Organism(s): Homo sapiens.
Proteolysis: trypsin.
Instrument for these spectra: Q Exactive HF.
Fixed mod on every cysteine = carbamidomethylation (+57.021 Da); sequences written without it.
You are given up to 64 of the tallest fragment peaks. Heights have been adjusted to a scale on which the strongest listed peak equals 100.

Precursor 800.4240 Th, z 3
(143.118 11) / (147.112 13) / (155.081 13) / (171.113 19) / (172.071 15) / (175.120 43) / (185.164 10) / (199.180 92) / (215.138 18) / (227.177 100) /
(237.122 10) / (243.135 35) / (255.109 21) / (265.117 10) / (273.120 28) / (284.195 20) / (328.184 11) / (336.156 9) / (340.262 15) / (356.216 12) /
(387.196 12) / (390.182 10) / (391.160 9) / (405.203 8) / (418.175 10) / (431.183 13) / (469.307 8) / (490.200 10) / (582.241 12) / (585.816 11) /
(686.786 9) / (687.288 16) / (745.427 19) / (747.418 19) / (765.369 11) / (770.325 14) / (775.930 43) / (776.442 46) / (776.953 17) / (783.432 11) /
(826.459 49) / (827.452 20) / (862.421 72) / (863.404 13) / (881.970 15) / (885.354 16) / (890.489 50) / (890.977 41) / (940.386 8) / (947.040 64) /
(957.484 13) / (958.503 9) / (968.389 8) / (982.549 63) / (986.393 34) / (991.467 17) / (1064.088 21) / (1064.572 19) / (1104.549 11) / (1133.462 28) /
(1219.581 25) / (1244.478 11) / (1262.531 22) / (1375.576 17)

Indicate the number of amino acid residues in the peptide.
The peptide is 22 residues long.

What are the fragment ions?
172.071 is b2, 175.120 is y1, 255.109 is b3-H2O, 273.120 is b3, 284.195 is LLG internal, 336.156 is TYA internal, 356.216 is LEL internal, 418.175 is b4-H2O, 490.200 is b5-NH3, 585.816 is y10(2+), 745.427 is y6, 747.418 is y13(2+), 775.930 is y14(2+), 826.459 is y15(2+), 881.970 is y16-NH3(2+), 890.489 is y16(2+), 947.040 is y17(2+), 957.484 is y8, 982.549 is y18(2+), 1064.088 is y19(2+), 1104.549 is b21-NH3(2+)

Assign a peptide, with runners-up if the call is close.
* GNTYALQTGPLLGRPDSLELQR: 99%

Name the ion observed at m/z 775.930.
Ion: y14(2+). m/z: 775.930. Corresponds to the last 14 residues (GPLLGRPDSLELQR), charge 2+.

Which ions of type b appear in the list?
b2 and b3.

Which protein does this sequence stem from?
Radial spoke head protein 3 homolog (RSPH3, Q86UC2), residues 200 to 221.

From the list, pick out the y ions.
y1, y6, y8, y10, y13, y14, y15, y16, y17, y18 and y19.